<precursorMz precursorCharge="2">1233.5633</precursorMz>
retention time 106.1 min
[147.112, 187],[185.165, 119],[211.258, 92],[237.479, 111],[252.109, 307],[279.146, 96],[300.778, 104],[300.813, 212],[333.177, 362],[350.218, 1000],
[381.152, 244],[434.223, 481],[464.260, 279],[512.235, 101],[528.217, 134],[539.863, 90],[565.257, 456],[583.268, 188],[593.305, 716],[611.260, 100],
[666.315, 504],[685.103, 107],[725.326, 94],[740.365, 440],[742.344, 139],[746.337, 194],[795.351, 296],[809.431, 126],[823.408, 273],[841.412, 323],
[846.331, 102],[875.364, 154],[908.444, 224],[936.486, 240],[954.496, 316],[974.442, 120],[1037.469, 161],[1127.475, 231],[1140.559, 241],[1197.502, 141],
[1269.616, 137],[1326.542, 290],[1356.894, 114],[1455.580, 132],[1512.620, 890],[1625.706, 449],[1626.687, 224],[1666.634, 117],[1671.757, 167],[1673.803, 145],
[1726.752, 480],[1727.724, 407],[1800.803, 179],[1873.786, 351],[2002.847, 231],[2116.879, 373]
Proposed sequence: VIHNEFTLGEEC(cam)ELETMTGEK
Confidence: 99%
Modified residues: carbamidomethylation on C12; Calculated mass: 2465.1090 Da; Matched intensity: 78%; Backbone bonds with an ion: 18 of 20; Residues whose order the peaks leave open: V1-I2, G19-E20
Fragment matches: y1+ at 147.112, a2+ at 185.165, int(HN) at 252.109, y3+ at 333.177, b3+ at 350.218, int(HNE) at 381.152, y4+ at 434.223, b4+ at 464.260, int(HNEF) at 528.217, y5+ at 565.257, b5+ at 593.305, y6+ at 666.315, b6+ at 740.365, y7+ at 795.351, b7-H2O+ at 823.408, b7+ at 841.412, y8+ at 908.444, b8-H2O+ at 936.486, b8+ at 954.496, y9+ at 1037.469, y19++ at 1127.475, b10+ at 1140.559, y10+ at 1197.502, b11+ at 1269.616, y11+ at 1326.542, y12+ at 1455.580, y13+ at 1512.620, y14+ at 1625.706, b14+ at 1671.757, y15+ at 1726.752, b15+ at 1800.803, y16+ at 1873.786, y17+ at 2002.847, y18+ at 2116.879

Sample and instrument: The sample is from Rattus norvegicus. Sample details: strain: Sprague-Dawley; material: liver; treatment: none (standard diet alone); dose: 0 mg/kg body weight; medium: standard diet; time: 12 weeks. Enzymatic digestion was performed using trypsin. Instrument used: Q Exactive. Fragmentation used: HCD.